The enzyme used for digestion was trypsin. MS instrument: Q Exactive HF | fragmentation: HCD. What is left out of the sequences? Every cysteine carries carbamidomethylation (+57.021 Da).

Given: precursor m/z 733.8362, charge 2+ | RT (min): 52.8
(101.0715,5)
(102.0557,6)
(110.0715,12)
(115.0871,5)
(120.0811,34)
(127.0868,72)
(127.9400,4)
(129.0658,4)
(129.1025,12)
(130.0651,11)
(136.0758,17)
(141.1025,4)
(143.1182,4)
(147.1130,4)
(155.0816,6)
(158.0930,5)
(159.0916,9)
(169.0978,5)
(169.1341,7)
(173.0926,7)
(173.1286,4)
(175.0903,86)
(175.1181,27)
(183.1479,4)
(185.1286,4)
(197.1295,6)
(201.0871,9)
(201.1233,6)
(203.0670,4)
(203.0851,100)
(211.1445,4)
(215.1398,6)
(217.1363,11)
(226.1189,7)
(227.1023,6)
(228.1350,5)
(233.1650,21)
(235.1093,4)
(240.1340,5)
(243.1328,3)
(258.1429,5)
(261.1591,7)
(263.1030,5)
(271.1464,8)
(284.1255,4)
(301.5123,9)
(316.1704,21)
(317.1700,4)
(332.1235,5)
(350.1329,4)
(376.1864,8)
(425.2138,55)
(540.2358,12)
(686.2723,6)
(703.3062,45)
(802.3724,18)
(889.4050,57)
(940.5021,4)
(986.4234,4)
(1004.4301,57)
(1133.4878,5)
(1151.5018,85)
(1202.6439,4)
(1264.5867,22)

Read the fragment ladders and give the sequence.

A neutral mass of 1465.658 Da follows from the precursor at m/z 733.8362 with charge 2+.

Starting from water plus a proton (19.018), the y series reads from the C-terminus:
y1 175.1181: +156.1003 = R
y3 425.2138: +250.0957 = a gap (could be S + Y, in either order)
y4 540.2358: +115.0220 = D
y5 703.3062: +163.0704 = Y
y6 802.3724: +99.0662 = V
y7 889.4050: +87.0326 = S
y8 1004.4301: +115.0251 = D
y9 1151.5018: +147.0717 = F
y10 1264.5867: +113.0849 = L/I
Remaining mass between the last y ion and MH+: 202.08 = a gap (could be A + M, or D + S, or T + T, in either order)

b-ion series, N-terminus onward, starting at 1.007 (a proton):
b2 203.0851: +202.0778 = a gap (could be A + M, or D + S, or T + T, in either order)
b3 316.1704: +113.0853 = L/I

Partial sequence: [gap 202.0778]LFDSVYD[gap 250.0957]R. L stands for leucine or isoleucine, which have the same mass.

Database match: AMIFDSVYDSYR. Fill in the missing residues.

Gap 202.0778 -> AM (202.078)
Gap 250.0957 -> SY (250.095)
Calculated mass 1465.655 Da; observed 1465.658 Da.

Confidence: 99%
Peak identities: 120.0811: Imm-F, 136.0758: Imm-Y, 158.0930: y1-NH3, 175.0903: a2, 175.1181: y1, 203.0670: internal DS, 203.0851: b2, 233.1650: internal IF-CO, 235.1093: internal FD-CO, 261.1591: internal IF, 263.1030: internal FD, 316.1704: b3, 332.1235: internal FDS-H2O, 350.1329: internal FDS, 376.1864: internal IFD, 425.2138: y3, 540.2358: y4, 686.2723: y5-NH3, 703.3062: y5, 802.3724: y6, 889.4050: y7, 986.4234: y8-H2O, 1004.4301: y8, 1133.4878: y9-H2O, 1151.5018: y9, 1264.5867: y10